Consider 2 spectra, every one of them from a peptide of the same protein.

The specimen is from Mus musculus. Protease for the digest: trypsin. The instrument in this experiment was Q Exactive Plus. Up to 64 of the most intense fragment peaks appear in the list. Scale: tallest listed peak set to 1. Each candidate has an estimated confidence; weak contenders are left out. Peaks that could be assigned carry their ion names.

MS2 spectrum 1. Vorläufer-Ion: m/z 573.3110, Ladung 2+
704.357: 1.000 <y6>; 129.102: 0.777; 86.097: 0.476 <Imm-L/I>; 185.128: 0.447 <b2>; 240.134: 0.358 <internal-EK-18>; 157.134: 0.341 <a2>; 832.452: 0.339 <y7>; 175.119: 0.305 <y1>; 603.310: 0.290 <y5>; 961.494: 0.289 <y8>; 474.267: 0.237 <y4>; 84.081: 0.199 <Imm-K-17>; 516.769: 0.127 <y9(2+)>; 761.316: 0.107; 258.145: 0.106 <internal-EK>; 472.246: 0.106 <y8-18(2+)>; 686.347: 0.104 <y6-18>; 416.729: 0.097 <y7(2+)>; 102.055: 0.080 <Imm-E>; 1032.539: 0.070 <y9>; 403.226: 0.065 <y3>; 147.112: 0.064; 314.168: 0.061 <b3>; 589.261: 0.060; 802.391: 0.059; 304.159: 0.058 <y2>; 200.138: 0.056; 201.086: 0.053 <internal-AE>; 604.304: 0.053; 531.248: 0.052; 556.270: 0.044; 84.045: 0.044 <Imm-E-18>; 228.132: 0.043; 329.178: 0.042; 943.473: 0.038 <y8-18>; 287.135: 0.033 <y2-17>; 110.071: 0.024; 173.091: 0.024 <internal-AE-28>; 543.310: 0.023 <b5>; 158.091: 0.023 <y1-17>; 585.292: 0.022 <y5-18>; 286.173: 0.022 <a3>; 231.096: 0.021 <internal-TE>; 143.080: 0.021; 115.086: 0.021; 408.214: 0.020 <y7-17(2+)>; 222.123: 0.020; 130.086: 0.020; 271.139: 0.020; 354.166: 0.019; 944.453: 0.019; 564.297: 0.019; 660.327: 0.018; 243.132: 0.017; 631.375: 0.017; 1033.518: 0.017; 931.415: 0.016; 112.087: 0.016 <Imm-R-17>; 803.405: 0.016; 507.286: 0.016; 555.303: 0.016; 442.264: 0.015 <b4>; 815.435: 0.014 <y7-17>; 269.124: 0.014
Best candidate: LAEKTEAVER
Conf.: confident
Competing matches: none in contention

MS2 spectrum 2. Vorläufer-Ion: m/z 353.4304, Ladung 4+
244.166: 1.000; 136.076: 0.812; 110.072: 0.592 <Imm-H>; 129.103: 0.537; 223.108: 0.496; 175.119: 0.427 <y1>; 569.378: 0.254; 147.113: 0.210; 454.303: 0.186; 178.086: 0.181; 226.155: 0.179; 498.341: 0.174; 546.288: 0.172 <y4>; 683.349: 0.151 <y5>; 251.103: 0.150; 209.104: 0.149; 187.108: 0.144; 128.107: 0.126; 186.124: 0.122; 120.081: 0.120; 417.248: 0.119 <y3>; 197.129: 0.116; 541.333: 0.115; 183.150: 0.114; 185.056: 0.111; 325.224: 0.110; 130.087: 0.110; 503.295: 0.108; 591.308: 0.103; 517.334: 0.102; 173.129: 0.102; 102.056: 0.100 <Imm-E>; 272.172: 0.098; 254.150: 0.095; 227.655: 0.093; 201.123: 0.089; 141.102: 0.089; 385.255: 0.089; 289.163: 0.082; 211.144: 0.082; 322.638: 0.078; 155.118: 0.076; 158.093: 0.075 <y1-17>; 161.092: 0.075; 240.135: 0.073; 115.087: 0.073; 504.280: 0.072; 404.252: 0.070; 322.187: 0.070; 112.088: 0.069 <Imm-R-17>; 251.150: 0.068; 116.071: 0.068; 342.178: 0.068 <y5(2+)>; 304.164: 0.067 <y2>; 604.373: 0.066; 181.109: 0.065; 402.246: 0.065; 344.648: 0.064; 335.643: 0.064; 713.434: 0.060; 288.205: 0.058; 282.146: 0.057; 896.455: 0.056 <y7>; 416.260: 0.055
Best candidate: DDVGKNVHELER
Conf.: confident
Competing matches: none in contention

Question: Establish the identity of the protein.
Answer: Myosin-14 (Myh14, Q6URW6).